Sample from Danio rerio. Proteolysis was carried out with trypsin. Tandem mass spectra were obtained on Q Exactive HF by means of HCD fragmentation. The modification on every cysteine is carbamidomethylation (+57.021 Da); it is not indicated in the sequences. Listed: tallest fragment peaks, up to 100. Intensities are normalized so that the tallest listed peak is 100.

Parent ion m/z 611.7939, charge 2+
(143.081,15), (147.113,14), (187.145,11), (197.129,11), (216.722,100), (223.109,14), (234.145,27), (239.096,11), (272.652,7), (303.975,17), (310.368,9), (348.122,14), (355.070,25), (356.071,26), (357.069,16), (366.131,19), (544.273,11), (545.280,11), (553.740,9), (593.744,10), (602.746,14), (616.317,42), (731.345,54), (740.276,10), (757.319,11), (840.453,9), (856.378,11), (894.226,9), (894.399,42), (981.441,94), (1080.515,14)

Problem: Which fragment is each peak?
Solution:
b_2 143.081
internal-SYD-H2O 348.122
internal-SYD 366.131
y_4 545.280
y_5 616.317
y_6 731.345
y_8 981.441
y_9 1080.515

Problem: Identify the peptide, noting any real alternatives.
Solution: AAVSYDAQNQR
P(correct): 0.99

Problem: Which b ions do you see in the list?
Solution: b2.

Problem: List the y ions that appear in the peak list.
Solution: y4, y5, y6, y8 and y9.

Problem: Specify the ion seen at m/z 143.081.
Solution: Peak m/z 143.081 -> b_2: the first 2 residues (AA), charge 1+.

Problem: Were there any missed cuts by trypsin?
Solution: None were missed.